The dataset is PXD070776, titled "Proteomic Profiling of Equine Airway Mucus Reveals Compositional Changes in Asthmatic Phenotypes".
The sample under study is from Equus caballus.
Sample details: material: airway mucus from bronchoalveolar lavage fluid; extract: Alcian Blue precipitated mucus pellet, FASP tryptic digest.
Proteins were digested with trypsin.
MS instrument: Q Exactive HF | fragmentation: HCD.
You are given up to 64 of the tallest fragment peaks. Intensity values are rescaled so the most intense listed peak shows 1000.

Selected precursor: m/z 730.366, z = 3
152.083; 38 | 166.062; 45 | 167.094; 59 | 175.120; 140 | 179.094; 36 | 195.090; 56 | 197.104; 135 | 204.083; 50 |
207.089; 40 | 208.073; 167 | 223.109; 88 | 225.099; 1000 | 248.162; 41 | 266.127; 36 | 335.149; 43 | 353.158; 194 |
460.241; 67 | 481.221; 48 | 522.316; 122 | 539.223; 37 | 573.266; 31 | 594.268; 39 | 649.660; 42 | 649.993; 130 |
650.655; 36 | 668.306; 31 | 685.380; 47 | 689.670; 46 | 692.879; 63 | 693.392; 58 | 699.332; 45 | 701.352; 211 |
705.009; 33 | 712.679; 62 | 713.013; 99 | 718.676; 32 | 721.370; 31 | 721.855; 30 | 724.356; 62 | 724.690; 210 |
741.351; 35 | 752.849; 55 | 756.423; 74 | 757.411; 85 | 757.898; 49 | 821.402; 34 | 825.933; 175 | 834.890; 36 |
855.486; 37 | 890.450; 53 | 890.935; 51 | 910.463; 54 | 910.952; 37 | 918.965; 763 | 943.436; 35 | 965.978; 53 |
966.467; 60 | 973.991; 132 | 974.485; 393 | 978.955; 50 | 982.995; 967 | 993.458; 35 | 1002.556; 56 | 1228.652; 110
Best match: SHQGEHERPEFVAYPHLR (prob. 0.99)
Calculated monoisotopic mass: 2188.0562 Da
Explained intensity: 74%
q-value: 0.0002
Neutral mass: 2188.076 Da
Peak assignments: y(1) +R = 175.120, y(4) +PHL = 522.316, y(5) +Y = 685.380, y(6) +A = 756.423, y(7) +V = 855.486, y(8) +F = 1002.556, y(10) +PE = 1228.652, y(11) 2+ +R = 692.879, y(12) 2+ +E = 757.411, y(13) 2+ +H = 825.933, y(14) 2+ +E = 890.450, y(15) 2+ +G = 918.965, y(16) 2+ +Q = 982.995, y(17) 3+ +H = 701.352, b(2) +SH = 225.099, b(3) +Q = 353.158, b(5) +GE = 539.223, b(8) 2+ +HER = 481.221, b(10) 2+ +PE = 594.268, b(13) 2+ +FVA = 752.849, y(16)-H2O 2+ = 973.991, y(16)-NH3 2+ = 974.485, b(2)-H2O = 207.089, b(3)-H2O = 335.149, a(2) = 197.104, precursor-H2O 3+ = 724.356, precursor-NH3 3+ = 724.690, int(HQ) = 266.127